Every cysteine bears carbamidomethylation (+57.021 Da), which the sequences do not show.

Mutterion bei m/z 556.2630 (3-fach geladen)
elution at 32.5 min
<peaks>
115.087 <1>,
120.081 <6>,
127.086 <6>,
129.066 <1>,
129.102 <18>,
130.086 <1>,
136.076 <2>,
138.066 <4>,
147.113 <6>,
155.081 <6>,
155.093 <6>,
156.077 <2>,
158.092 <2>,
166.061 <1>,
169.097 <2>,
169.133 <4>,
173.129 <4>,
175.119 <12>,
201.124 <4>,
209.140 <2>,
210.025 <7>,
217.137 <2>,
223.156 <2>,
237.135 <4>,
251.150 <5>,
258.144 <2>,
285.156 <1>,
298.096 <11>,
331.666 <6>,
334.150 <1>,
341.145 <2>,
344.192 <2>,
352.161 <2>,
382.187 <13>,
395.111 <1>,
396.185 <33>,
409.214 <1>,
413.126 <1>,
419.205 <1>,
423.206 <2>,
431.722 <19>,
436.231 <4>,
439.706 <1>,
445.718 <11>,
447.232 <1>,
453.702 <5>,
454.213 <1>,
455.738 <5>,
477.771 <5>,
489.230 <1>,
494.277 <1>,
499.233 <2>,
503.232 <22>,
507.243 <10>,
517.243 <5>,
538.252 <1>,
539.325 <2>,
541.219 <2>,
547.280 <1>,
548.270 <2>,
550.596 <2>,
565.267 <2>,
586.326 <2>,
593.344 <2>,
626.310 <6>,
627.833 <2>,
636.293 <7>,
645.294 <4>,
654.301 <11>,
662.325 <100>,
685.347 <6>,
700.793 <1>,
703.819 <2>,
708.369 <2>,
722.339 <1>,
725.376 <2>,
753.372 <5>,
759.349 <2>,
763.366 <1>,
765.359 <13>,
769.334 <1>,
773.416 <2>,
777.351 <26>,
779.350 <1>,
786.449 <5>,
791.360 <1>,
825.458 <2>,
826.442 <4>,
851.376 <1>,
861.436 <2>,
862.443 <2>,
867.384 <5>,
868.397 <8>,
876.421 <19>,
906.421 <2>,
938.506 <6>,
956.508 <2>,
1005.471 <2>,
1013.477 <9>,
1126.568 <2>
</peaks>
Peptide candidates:
1. HCDKLHVDPENFR: 99%
Theoretical neutral mass: 1665.7682 Da
Bonds covered: 11 of 12
Neutral mass: 1665.767 Da
Marked peaks:
mz,ion
120.081,imm(F)
158.092,y1-NH3
175.119,y1
209.140,HV-CO internal
223.156,LH-CO internal
237.135,HV internal
251.150,LH internal
298.096,b2
331.666,y5++
341.145,PEN internal
352.161,HVD internal
395.111,b3-H2O
396.185,b6++
413.126,b3
419.205,y3-NH3
436.231,y3
445.718,b7++
503.232,b8++
507.243,y8++
517.243,CDKL internal
541.219,b4
565.267,y4
626.310,a5
627.833,y10++
636.293,b5-H2O
645.294,y5-NH3
654.301,b5
662.325,y5
685.347,y11++
759.349,y6-H2O
763.366,a6
765.359,y12++
777.351,y6
791.360,b6
876.421,y7
1013.477,y8
1126.568,y9

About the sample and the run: This sample is of Homo sapiens origin. Conditions of this sample: material: lung tissue; clinical group: adjacent non-malignant lung tissue; method: nanoLC-MS/MS, Q Exactive Plus, data-dependent, label-free. Fragmentation technique: HCD.